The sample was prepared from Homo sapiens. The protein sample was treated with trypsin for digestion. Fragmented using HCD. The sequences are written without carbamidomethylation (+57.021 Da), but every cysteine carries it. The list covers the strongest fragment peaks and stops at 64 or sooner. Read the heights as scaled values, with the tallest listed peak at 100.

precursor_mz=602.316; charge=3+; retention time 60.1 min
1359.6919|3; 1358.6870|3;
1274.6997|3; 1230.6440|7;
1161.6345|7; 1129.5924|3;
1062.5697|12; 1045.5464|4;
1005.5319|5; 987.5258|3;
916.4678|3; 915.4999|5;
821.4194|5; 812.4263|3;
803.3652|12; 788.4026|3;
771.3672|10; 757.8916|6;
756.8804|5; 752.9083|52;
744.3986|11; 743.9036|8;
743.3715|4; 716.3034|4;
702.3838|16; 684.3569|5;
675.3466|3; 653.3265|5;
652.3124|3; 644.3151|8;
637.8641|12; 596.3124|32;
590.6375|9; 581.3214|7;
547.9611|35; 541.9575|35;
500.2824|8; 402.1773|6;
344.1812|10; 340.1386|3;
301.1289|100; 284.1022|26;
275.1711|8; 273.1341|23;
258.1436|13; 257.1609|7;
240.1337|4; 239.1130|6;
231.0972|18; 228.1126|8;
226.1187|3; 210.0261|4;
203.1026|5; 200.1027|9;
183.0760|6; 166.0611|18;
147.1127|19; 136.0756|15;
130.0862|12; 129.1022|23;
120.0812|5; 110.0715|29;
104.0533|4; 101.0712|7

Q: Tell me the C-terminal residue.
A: Lysine, symbol K.

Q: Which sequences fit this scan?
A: YHTEIVFARTSPQQK - 99%

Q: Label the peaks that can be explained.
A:
101.0712 imm(Q)
110.0715 imm(H)
120.0812 imm(F)
129.1022 y1-H2O
130.0862 y1-NH3
136.0756 imm(Y)
147.1127 y1
203.1026 internal TE-CO
226.1187 internal PQ
231.0972 internal TE
239.1130 internal HT
257.1609 y2-H2O
258.1436 y2-NH3
273.1341 a2
275.1711 y2
301.1289 b2
344.1812 internal TEI
402.1773 b3
500.2824 y4
547.9611 y14^3
581.3214 y10^2
596.3124 prec-H2O^3
637.8641 y11^2
653.3265 b11^2
702.3838 y12^2
743.3715 b6
743.9036 y13-H2O^2
744.3986 y13-NH3^2
752.9083 y13^2
756.8804 b13-H2O^2
812.4263 y14-H2O^2
915.4999 y8
1045.5464 y9-NH3
1062.5697 y9
1161.6345 y10